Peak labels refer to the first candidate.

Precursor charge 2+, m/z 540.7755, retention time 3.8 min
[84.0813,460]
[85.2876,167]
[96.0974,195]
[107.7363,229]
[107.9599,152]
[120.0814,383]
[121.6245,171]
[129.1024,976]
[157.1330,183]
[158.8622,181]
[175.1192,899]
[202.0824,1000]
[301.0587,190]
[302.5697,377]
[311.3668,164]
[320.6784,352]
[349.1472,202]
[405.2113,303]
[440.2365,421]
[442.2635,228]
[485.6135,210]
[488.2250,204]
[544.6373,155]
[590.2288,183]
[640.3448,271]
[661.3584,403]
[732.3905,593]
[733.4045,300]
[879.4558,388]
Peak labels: y_1 (175.1192), y_3 (405.2113), y_5 (661.3584), y_6 (732.3905), y_7 (879.4558), y_7^2 (440.2365), b_2 (202.0824), b_3 (349.1472), Imm-K-NH3 (84.0813), Imm-F (120.0814)
Rank 1: SNFAQKTER
Probability correct: 0.99
Mods: none
Formula: C45H73N15O16
Mass error: +0.4 ppm
Backbone bonds with an ion: 5 of 8
From protein: KOW domain-containing protein (ASPBRDRAFT_77378, A0A1L9UBR2)
Taxon: Aspergillus brasiliensis

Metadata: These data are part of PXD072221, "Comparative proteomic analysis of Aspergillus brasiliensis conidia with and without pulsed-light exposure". The sample derives from Aspergillus brasiliensis CBS 101740. Sample conditions: strain: CBS 101740; material: conidia; treatment: untreated control; dose: 0 J/cm2. The proteins were cleaved with trypsin. The instrument was Q Exactive HF.